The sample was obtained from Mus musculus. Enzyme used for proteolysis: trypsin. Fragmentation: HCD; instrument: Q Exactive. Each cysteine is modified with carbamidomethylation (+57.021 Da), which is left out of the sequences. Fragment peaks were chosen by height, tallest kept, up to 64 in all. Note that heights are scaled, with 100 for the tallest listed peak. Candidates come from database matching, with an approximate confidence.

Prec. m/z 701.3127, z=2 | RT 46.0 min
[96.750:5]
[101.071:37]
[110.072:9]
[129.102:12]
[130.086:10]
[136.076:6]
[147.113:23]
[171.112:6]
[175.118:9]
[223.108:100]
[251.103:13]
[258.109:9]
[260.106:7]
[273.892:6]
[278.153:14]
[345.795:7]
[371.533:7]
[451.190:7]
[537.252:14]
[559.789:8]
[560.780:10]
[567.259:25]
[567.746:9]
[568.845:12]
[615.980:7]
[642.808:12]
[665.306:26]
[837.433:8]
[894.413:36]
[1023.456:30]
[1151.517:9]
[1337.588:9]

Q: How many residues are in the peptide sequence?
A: It has 11 residues.

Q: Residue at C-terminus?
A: It is lysine (K).

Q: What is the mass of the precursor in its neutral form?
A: 1400.611 Da, from (m/z − 1.00728) × 2.

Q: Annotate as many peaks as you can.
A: 147.11 is y1 +K, 278.15 is y2 +M, 537.25 is y4 +MQ, 665.31 is y5 +Q, 894.41 is y7 +TQ, 1023.46 is y8 +E, 1151.52 is y9 +Q, 251.10 is b2 +SY, 129.10 is y1-H2O, 130.09 is y1-NH3, 567.26 is y9-H2O^2+, 567.75 is y9-NH3^2+, 223.11 is a2, 258.11 is int(QE), 260.11 is int(QM), 101.07 is imm(Q), 136.08 is imm(Y)

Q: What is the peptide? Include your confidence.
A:
1. SYQETQQMQMK 99%

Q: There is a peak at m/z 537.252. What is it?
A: The identity of the m/z 537.252 peak is y4: the last 4 residues (MQMK), charge 1+.

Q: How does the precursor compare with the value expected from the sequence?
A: The expected m/z is 701.3105, making the error +3.1 ppm.

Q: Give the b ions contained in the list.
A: b2.